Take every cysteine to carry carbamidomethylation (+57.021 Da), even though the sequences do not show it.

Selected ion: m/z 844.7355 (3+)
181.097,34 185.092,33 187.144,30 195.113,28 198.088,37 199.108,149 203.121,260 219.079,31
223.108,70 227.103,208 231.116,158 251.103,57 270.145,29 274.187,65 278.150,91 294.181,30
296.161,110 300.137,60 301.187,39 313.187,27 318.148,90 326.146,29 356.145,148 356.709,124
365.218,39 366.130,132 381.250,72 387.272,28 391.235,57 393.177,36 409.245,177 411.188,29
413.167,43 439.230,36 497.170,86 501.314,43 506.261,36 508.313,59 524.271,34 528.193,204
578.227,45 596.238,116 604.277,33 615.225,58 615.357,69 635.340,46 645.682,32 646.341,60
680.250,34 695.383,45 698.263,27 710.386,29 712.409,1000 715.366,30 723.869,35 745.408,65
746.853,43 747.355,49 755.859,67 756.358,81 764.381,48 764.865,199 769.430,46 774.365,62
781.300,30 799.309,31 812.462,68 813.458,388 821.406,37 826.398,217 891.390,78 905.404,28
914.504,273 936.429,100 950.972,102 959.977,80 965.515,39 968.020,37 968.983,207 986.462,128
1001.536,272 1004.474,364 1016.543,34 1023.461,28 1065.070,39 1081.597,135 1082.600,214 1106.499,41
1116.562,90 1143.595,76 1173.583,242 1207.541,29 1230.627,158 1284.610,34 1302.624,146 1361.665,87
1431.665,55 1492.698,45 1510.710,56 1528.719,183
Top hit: VMSYDPPTLPEEGDSTTPNNLVR
Confidence: almost certain
Mods: none | Molecular formula: C108H170N28O40S | Monoisotopic mass: 2531.1850 Da | Error: -0.1 ppm | Neutral mass: 2531.185 Da | Order taken from the database: V1-M2, Y4-D5, P6-T8, V22-R23
Fragment ions:
y2 +VR	274.187
y3 +L	387.272
y4 +N	501.314
y5 +N	615.357
y6 +P	712.409
y6^2	356.709
y7 +T	813.458
y8 +T	914.504
y9 +S	1001.536
y10 +D	1116.562
y11 +G	1173.583
y12 +E	1302.624
y13 +E	1431.665
y14 +P	1528.719
y14^2	764.865
y15^2 +L	821.406
y18^2 +PPT	968.983
b2 +VM	231.116
b3 +S	318.148
b5 +YD	596.238
b8 +PPT	891.390
b9 +L	1004.474
y6-NH3	695.383
y12-H2O	1284.610
y14-H2O	1510.710
y14-H2O^2	755.859
y14-NH3^2	756.358
y18-H2O^2	959.977
b3-H2O	300.137
b5-H2O	578.227
b9-H2O	986.462
a2	203.121
internal PT-H2O	181.097
internal PP	195.113
internal PT	199.108
internal MS	219.079
internal SY-CO	223.108
internal PE	227.103
internal SY	251.103
internal PPT-H2O	278.150
internal PPT	296.161
internal PNN	326.146
internal PEE	356.145
internal SYD	366.130
internal PPTL	409.245
internal DPPT	411.188
internal PEEG	413.167
internal PNNL	439.230
internal MSYD	497.170
internal PEEGD	528.193
internal PEEGDS	615.225
internal PPTLPE	635.340

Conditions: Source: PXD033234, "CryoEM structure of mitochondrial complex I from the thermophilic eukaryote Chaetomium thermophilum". Organism: Thermochaetoides thermophila. Sample conditions: material: purified mitochondrial complex I. The proteins underwent trypsin digestion. The instrument in this experiment was Orbitrap Fusion Lumos; ions were fragmented by HCD.